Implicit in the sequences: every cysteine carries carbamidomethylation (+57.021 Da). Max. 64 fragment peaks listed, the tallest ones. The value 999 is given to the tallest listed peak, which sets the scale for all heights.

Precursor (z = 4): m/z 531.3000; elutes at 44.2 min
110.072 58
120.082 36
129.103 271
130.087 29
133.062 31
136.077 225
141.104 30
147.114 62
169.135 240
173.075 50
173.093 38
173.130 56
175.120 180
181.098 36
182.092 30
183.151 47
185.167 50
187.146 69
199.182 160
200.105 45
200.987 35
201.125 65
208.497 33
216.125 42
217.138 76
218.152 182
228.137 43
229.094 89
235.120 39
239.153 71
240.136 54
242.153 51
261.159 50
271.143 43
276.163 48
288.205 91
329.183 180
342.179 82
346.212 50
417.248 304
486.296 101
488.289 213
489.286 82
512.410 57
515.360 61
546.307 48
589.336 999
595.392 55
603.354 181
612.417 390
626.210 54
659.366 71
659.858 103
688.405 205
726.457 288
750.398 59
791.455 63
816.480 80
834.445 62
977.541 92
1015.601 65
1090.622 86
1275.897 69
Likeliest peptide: QKYPHLQVIGGNVVTAAQAK, 0.90
PTMs: none
Elemental formula: C95H156N28O27
Mass error: +0.7 ppm
Explained intensity: 55%
Bond coverage: 7 of 19
Protein's organism: Homo sapiens
Peak labels: 110.072 -> imm. H | 120.082 -> b2-H2O++ | 129.103 -> y1-H2O | 130.087 -> y1-NH3 | 136.077 -> imm. Y | 147.114 -> y1 | 173.093 -> internal-TA | 200.105 -> internal-AQ | 201.125 -> y2-NH3 | 218.152 -> y2 | 228.137 -> internal-QV | 229.094 -> internal-GGN | 235.120 -> internal-PH | 239.153 -> b2-H2O | 240.136 -> b2-NH3 | 242.153 -> internal-LQ | 271.143 -> internal-GNV | 329.183 -> y3-NH3 | 342.179 -> internal-IGGN | 346.212 -> y3 | 417.248 -> y4 | 488.289 -> y5 | 589.336 -> y6 | 659.366 -> b19+++ | 659.858 -> b12-NH3++ | 688.405 -> y7 | 750.398 -> b6-NH3 | 1090.622 -> b9-NH3

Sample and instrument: Source species: Homo sapiens. The digesting enzyme was trypsin. The experiment used HCD for fragmentation.